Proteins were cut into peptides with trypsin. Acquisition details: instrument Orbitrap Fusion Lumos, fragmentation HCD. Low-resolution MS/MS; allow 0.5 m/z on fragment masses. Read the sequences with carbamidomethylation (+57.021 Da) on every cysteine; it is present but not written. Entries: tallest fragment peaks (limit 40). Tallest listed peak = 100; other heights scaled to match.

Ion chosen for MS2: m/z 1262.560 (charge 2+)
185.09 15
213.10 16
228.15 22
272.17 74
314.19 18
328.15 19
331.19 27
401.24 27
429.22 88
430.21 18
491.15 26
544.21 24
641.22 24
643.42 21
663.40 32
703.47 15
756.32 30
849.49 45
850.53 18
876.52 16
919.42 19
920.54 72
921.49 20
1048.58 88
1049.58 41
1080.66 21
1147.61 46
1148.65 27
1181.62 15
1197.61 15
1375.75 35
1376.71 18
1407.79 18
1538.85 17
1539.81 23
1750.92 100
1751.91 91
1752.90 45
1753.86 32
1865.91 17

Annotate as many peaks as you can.
y2 +PR at 272.17, y3 +E at 401.24, y5 +YV at 663.40, y7 +GE at 849.49, y8 +A at 920.54, y9 +Q at 1048.58, y10 +V at 1147.61, y12 +DL at 1375.75, y13 +Y at 1538.85, y15 +PD at 1750.92, y16 +D at 1865.91, b2-18 at 213.10, b3-18 at 328.15, b6-18 at 641.22, b7-18 at 756.32, y7+i at 850.53, y8+i at 921.49, y9+i at 1049.58, y10+i at 1148.65, y12+i at 1376.71, y15+i at 1751.91

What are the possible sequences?
ETDPSEDPDYDLVQAGEYVEPR
Chance of being right: 0.99

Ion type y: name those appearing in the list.
y2, y3, y5, y7, y8, y9, y10, y12, y13, y15 and y16.